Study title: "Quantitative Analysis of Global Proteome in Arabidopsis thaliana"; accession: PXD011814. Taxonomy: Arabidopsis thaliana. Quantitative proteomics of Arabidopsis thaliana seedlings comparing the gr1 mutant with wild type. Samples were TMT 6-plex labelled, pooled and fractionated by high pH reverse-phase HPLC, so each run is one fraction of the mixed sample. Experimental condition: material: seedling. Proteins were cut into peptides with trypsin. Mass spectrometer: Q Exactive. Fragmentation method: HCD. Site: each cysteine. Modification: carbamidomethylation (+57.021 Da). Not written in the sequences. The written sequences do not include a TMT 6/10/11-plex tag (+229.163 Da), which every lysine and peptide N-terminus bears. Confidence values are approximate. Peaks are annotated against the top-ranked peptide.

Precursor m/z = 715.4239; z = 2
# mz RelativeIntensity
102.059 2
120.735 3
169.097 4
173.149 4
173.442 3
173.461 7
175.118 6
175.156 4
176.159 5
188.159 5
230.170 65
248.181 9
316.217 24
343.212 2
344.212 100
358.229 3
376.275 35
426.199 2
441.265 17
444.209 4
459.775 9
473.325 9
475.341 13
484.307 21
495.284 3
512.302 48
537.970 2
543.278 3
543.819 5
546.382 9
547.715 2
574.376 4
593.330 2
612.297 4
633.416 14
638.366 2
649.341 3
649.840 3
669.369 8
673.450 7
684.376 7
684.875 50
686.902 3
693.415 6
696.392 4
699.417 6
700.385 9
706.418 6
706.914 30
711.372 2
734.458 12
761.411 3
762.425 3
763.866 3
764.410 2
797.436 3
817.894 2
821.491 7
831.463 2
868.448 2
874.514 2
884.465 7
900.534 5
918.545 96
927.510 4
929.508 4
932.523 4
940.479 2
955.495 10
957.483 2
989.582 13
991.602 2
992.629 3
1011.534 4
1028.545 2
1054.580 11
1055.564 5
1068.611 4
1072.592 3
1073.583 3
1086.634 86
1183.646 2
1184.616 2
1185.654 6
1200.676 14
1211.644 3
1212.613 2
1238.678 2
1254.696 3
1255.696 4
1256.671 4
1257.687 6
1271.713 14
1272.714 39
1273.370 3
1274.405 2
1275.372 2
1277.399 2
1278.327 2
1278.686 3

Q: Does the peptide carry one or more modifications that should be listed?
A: The answer is no.

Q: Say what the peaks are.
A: 376.275 is y1 +K; 475.341 is y2 +V; 546.382 is y3 +A; 633.416 is y4 +S; 734.458 is y5 +T; 821.491 is y6 +S; 918.545 is y7 +P; 459.775 is y7(2+); 989.582 is y8 +A; 1086.634 is y9 +P; 543.819 is y9(2+); 344.212 is b1 +N; 441.265 is b2 +P; 512.302 is b3 +A; 696.392 is b5 +PS; 797.436 is b6 +T; 884.465 is b7 +S; 955.495 is b8 +A; 1054.580 is b9 +V; 900.534 is y7-18; 316.217 is a1; 484.307 is a3; 927.510 is a8; 706.418 is parent-18(2+); 706.914 is parent-17(2+); 169.097 is internal-PA; 444.209 is internal-PSTSA; 543.278 is internal-PSTSAV; 230.170 is intact tag

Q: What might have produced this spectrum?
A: {"NPAPSTSAVK": "99%"}